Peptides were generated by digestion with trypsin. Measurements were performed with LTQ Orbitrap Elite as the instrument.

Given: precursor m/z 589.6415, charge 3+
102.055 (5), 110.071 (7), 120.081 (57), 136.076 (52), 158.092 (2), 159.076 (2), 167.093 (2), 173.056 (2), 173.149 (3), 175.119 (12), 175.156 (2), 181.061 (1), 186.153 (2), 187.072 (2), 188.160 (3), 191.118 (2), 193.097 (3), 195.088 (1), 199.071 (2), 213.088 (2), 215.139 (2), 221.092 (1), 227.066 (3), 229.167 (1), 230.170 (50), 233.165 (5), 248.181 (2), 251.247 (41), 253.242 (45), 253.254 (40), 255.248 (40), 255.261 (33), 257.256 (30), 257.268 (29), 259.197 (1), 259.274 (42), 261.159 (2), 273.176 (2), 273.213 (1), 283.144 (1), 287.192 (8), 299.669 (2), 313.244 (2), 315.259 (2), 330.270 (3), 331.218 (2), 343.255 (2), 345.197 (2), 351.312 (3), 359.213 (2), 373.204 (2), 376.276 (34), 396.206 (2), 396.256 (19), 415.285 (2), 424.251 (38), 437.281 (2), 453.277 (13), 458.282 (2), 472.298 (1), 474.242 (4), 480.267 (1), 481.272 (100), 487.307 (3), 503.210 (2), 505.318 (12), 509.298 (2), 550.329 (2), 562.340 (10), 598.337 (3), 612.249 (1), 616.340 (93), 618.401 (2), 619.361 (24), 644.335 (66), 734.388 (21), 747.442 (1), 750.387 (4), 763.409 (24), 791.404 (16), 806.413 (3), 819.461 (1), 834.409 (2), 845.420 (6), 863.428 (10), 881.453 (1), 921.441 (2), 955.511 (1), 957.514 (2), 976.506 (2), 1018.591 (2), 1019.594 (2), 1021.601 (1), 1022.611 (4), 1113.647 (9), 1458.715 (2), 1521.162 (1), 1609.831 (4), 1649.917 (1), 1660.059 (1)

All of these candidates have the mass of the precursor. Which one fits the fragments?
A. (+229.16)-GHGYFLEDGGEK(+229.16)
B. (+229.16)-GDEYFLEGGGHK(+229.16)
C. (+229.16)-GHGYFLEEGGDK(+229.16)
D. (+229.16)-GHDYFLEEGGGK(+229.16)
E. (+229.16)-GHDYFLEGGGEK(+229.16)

(+229.16)-GHGYFLEDGGEK(+229.16), labeled A. Tally of matched b and y ions: 13 for A, 2 for B, 10 for C, 3 for D and 6 for E.

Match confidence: 0.99
Interpreted peaks:
102.055 → imm E
110.071 → imm H
120.081 → imm F
136.076 → imm Y
159.076 → internal GE-CO
167.093 → internal HG-CO
173.056 → internal DG
187.072 → internal GE
193.097 → internal GY-CO
195.088 → internal HG
221.092 → internal GY
230.170 → tag ion
233.165 → internal FL-CO
259.197 → a1+
261.159 → internal FL
287.192 → b1+
376.276 → y1+
396.206 → b5++
396.256 → a2+
424.251 → b2+
453.277 → a3+
481.272 → b3+
487.307 → y2-H2O+
505.318 → y2+
562.340 → y3+
616.340 → a4+
619.361 → y4+
644.335 → b4+
734.388 → y5+
763.409 → a5+
791.404 → b5+
845.420 → y6-H2O+
863.428 → y6+
976.506 → y7+